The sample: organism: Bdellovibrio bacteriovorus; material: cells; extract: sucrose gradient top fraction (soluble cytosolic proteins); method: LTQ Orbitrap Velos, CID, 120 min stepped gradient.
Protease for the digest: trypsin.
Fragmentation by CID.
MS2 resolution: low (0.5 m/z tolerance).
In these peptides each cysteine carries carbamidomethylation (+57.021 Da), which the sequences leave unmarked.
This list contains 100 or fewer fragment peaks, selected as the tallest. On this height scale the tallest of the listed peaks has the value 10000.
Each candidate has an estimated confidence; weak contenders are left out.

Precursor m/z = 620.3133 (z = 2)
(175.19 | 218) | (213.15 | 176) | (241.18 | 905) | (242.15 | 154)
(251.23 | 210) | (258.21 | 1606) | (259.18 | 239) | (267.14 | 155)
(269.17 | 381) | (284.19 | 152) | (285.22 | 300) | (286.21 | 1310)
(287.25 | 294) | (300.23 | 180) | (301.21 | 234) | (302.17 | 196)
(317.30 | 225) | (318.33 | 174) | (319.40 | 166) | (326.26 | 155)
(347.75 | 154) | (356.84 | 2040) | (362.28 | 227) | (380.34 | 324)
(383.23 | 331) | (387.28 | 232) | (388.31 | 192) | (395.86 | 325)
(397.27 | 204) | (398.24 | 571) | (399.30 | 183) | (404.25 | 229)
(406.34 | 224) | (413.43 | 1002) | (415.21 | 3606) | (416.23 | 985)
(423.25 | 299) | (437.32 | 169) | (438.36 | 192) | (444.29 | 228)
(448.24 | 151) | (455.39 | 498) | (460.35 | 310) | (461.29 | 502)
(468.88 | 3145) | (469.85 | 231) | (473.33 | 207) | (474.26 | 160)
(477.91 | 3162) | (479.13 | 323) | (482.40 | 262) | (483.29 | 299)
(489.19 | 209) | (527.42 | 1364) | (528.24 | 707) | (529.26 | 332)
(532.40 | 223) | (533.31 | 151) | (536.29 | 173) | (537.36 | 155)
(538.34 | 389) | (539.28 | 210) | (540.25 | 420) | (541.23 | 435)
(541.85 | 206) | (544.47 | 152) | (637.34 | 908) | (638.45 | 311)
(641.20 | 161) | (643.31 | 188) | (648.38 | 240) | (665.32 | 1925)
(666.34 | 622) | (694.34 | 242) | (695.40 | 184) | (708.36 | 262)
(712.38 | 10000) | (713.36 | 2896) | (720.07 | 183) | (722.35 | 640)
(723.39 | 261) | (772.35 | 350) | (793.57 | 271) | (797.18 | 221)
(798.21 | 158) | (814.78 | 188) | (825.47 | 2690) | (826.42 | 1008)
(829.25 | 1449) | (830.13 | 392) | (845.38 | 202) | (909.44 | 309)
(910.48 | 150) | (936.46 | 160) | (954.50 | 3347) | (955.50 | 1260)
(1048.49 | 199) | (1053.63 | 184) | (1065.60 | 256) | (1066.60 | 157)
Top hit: WVEIHGGGSAAR (99%)
Precursor error: -2.9 ppm
Backbone bonds with an ion: 10 of 11
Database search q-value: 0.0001
Source protein: Hydrolase (B9G79_02085, A0A1Z3ND29)
Location: 58-69
Precursor neutral mass: 1238.612 Da
Matched peaks: 175.19 -> y1, 258.21 -> a2, 286.21 -> b2, 317.30 -> y3, 356.84 -> y8++, 397.27 -> b3-H2O, 404.25 -> y4, 413.43 -> y9++, 415.21 -> b3, 416.23 -> b3 M+1, 444.29 -> y5-NH3, 461.29 -> y5, 468.88 -> y10-H2O++, 477.91 -> y10++, 527.42 -> y11++, 637.34 -> a5, 665.32 -> b5, 666.34 -> b5 M+1, 712.38 -> y8, 713.36 -> y8 M+1, 722.35 -> b6, 723.39 -> b6 M+1, 825.47 -> y9, 826.42 -> y9 M+1, 954.50 -> y10, 955.50 -> y10 M+1, 1065.60 -> b11, 1066.60 -> b11 M+1